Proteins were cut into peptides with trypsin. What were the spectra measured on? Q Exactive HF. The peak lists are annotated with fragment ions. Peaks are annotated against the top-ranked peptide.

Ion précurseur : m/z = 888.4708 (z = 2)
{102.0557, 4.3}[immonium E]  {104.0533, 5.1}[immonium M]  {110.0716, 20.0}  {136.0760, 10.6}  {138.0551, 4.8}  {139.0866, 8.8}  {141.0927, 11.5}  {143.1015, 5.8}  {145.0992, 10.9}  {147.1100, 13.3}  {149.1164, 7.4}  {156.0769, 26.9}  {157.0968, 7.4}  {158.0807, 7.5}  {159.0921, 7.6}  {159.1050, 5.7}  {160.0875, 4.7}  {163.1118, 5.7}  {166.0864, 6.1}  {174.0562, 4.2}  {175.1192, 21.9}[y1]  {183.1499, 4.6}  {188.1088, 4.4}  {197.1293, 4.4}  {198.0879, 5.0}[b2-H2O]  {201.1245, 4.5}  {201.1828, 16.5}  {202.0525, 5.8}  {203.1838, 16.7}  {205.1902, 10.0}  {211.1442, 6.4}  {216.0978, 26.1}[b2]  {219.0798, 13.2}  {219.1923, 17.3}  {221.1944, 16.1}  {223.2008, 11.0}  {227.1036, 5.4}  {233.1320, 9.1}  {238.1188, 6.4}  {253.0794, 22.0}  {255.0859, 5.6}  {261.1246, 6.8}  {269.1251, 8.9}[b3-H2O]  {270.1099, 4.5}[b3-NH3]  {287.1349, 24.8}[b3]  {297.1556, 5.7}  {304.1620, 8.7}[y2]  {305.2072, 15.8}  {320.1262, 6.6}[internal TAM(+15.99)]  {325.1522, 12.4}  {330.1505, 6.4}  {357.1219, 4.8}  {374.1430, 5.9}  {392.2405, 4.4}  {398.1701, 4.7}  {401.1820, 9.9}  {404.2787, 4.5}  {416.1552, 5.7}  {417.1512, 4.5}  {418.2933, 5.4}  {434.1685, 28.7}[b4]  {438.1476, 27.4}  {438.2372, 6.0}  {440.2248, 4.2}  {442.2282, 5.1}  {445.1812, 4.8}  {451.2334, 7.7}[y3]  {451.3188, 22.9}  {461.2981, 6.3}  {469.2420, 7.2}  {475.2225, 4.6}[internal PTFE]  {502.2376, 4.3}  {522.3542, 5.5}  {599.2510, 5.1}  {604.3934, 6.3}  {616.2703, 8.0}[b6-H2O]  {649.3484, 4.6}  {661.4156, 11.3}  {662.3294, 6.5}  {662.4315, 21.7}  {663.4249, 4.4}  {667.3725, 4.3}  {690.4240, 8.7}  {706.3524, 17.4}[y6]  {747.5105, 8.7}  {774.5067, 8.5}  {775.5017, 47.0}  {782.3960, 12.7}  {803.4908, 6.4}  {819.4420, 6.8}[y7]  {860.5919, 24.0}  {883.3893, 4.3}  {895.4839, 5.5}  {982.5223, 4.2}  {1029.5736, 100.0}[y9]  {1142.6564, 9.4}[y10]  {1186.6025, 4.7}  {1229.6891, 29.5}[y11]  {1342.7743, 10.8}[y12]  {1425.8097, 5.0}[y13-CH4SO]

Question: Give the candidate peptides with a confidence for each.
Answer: NTAM(+15.99)ISIPLLGPTFER
Probability: 0.99

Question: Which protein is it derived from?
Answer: Beta-1,3-glucan binding protein (C7M84_011250, A0A423T1V1), residues 1228 to 1243 (not unique: other genes encoding it, 1).